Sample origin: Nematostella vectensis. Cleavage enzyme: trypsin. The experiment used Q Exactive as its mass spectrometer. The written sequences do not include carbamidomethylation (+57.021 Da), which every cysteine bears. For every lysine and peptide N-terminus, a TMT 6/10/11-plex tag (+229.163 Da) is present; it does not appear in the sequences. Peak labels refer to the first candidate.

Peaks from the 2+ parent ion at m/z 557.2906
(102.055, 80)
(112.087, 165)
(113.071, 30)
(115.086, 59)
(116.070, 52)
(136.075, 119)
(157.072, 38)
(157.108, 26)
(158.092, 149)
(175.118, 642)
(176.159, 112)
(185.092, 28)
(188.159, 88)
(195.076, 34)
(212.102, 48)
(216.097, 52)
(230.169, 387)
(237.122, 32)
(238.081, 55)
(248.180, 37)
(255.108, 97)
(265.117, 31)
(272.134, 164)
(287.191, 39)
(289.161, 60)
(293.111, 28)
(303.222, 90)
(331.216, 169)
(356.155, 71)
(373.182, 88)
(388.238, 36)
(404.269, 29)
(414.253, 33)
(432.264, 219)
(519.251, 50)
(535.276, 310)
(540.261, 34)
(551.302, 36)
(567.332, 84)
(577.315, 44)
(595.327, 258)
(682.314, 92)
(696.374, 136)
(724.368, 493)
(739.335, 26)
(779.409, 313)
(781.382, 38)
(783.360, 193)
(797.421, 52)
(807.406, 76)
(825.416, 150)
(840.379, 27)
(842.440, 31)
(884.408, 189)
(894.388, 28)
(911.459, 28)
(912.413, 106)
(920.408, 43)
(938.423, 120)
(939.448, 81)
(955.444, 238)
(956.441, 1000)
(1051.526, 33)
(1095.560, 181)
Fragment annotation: y1+ at 175.118, b4+ at 724.368, intact tag at 230.169, b3+ at 595.327, b2+ at 432.264, y6+ at 783.360, b1+ at 331.216, R-NH3 immonium at 112.087, y2-NH3+ at 272.134, b5+ at 825.416, y1-NH3+ at 158.092, a4+ at 696.374, Y immonium at 136.075, y5+ at 682.314, a1+ at 303.222, y3-NH3+ at 373.182, a3+ at 567.332, E immonium at 102.055, b5-H2O+ at 807.406, y2+ at 289.161, a5+ at 797.421, TN internal at 216.097, y4+ at 519.251, b3-H2O+ at 577.315, b2-H2O+ at 414.253, TY-CO internal at 237.122, TY internal at 265.117, a2+ at 404.269, YE internal at 293.111, y1-H2O+ at 157.108
Potential peptides: {"TTYETNR": "very strong"}
Modifications: only the fixed ones | Molecular formula: C44[13C]4H77N12[15N]O17 | Precursor error: +0.1 ppm | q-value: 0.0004 | Source protein: Caspase-3 (NEMVEDRAFT_v1g234845, A7S364) | Taxon: Nematostella vectensis | Measured neutral mass: 1112.567 Da | Order not shown by the fragments: none